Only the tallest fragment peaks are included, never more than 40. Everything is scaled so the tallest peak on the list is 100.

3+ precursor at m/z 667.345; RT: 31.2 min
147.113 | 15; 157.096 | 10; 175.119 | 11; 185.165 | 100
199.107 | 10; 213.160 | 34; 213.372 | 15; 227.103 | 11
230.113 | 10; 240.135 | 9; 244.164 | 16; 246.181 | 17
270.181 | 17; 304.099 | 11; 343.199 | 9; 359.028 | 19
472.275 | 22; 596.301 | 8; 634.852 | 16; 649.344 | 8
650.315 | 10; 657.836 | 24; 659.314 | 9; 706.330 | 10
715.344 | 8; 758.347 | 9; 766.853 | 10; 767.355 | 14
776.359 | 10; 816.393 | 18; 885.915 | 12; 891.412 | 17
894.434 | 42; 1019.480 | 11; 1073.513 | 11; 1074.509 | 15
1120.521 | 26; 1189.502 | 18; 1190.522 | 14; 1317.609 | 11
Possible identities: none found
Precursor neutral mass: 1999.013 Da

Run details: This one is from Maribacter sp. MAR_2009_72. Experimental condition: strain: MAR_2009_72 (DSM 29384); material: cells; medium: HaHa_100V with 0.3 g/L casamino acids; treatment: galactose; dose: 2 g/L; time: harvest at OD600 0.25. Cleavage enzyme: trypsin. MS2 spectra: HCD, acquired on Q Exactive HF.